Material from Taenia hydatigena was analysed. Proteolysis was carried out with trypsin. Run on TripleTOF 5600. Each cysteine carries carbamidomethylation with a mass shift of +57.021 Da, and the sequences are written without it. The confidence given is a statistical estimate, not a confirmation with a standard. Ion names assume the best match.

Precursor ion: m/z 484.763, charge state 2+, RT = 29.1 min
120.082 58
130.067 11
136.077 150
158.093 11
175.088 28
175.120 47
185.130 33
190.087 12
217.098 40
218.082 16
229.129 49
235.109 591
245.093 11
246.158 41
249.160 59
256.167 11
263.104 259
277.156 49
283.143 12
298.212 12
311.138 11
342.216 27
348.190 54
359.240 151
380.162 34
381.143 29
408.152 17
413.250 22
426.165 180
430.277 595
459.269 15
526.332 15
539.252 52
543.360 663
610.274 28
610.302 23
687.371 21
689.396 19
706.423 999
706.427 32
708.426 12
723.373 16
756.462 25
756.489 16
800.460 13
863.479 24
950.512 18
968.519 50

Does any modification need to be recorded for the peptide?
No.

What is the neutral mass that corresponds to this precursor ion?
967.511 Da, the result of (m/z minus 1.00728) times 2.

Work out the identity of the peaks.
  120.082 immonium F
  136.077 immonium Y
  158.093 y(1)-NH3
  175.120 y(1)
  185.130 int. LA
  229.129 y(2)-NH3
  235.109 a(2)
  245.093 b(2)-H2O
  246.158 y(2)
  249.160 int. YL-CO
  256.167 int. ALA
  263.104 b(2)
  277.156 int. YL
  283.143 int. FY-CO
  298.212 int. LAL
  311.138 int. FY
  342.216 y(3)-NH3
  348.190 int. YLA
  359.240 y(3)
  408.152 b(3)-H2O
  413.250 y(4)-NH3
  426.165 b(3)
  430.277 y(4)
  526.332 y(5)-NH3
  539.252 b(4)
  543.360 y(5)
  689.396 y(6)-NH3
  706.423 y(6)
  723.373 b(6)
  968.519 precursor

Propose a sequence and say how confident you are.
- DFYLALAR (99%)